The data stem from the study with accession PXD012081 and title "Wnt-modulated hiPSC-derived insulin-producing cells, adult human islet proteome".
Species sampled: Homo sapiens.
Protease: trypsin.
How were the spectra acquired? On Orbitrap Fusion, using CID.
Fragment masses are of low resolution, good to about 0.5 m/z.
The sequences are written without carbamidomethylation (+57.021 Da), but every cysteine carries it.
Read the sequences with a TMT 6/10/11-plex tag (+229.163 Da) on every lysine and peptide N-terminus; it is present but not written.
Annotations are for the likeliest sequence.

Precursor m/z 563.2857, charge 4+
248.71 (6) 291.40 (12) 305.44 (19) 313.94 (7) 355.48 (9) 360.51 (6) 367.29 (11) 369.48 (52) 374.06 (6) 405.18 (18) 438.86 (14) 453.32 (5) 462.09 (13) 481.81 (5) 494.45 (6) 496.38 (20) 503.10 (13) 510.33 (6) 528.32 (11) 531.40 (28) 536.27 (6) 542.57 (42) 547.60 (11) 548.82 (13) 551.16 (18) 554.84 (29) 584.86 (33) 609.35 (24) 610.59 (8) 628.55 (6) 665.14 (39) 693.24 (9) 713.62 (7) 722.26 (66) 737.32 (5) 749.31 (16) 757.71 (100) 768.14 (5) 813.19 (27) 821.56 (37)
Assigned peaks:
374.06  y4++
503.10  y6++ +EE
722.26  y9++ +N(+0.98)CY
481.81  y9+++
757.71  y10++ +A
821.56  y11++ +Q
367.29  b1 +H
496.38  b2 +E
248.71  b2++
609.35  b3 +L
305.44  b3++
737.32  b4 +Q
369.48  b4++
405.18  b5++ +A
542.57  b7++ +N(+0.98)C
First choice: HELQAN(+0.98)CYEEVKDR, 70%; or HELQ(+0.98)ANCYEEVKDR, 15%
From protein: Cofilin-1 (CFL1, P23528)
Protein positions: 133-146
Precursor neutral mass: 2249.114 Da